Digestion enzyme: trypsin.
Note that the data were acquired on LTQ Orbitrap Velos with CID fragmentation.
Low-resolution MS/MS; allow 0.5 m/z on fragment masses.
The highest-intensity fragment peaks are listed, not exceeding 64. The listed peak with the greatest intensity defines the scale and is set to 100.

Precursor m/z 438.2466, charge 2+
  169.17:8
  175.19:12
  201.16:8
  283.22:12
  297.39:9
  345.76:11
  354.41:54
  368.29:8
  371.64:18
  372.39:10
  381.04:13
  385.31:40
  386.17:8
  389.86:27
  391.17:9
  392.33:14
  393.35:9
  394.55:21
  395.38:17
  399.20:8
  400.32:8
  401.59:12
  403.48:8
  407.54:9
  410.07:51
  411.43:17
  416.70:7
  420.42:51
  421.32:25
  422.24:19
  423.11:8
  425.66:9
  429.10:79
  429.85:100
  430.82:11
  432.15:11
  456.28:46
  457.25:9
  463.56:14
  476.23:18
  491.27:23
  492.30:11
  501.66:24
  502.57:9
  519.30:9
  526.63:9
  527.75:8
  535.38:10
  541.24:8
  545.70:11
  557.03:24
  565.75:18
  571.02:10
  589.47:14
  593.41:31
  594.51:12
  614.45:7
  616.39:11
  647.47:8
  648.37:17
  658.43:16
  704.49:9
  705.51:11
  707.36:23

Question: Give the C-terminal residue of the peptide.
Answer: Arginine (R).

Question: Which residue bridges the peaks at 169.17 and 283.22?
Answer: Between the peaks lies a gap of 114.05, matching asparagine (N), for which the residue mass is 114.04.

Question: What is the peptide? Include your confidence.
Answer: PANHAPLR - confident

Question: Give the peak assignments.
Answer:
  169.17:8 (b(2))
  175.19:12 (y(1))
  201.16:8 (unassigned)
  283.22:12 (b(3))
  297.39:9 (y(5)++)
  345.76:11 (unassigned)
  354.41:54 (y(6)++)
  368.29:8 (y(3)-NH3)
  371.64:18 (unassigned)
  372.39:10 (unassigned)
  381.04:13 (unassigned)
  385.31:40 (y(3))
  386.17:8 (y(3) 13C)
  389.86:27 (y(7)++)
  391.17:9 (unassigned)
  392.33:14 (unassigned)
  393.35:9 (unassigned)
  394.55:21 (unassigned)
  395.38:17 (unassigned)
  399.20:8 (unassigned)
  400.32:8 (unassigned)
  401.59:12 (unassigned)
  403.48:8 (unassigned)
  407.54:9 (unassigned)
  410.07:51 (unassigned)
  411.43:17 (unassigned)
  416.70:7 (unassigned)
  420.42:51 (unassigned)
  421.32:25 (unassigned)
  422.24:19 (unassigned)
  423.11:8 (unassigned)
  425.66:9 (unassigned)
  429.10:79 (prec-H2O++)
  429.85:100 (unassigned)
  430.82:11 (unassigned)
  432.15:11 (unassigned)
  456.28:46 (y(4))
  457.25:9 (y(4) 13C)
  463.56:14 (unassigned)
  476.23:18 (unassigned)
  491.27:23 (b(5))
  492.30:11 (unassigned)
  501.66:24 (unassigned)
  502.57:9 (unassigned)
  519.30:9 (unassigned)
  526.63:9 (unassigned)
  527.75:8 (unassigned)
  535.38:10 (unassigned)
  541.24:8 (unassigned)
  545.70:11 (unassigned)
  557.03:24 (unassigned)
  565.75:18 (unassigned)
  571.02:10 (unassigned)
  589.47:14 (unassigned)
  593.41:31 (y(5))
  594.51:12 (y(5) 13C)
  614.45:7 (unassigned)
  616.39:11 (unassigned)
  647.47:8 (unassigned)
  648.37:17 (unassigned)
  658.43:16 (unassigned)
  704.49:9 (unassigned)
  705.51:11 (unassigned)
  707.36:23 (y(6))

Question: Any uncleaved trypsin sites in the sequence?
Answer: No.

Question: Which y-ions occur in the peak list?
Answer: y1, y3, y4, y5, y6 and y7.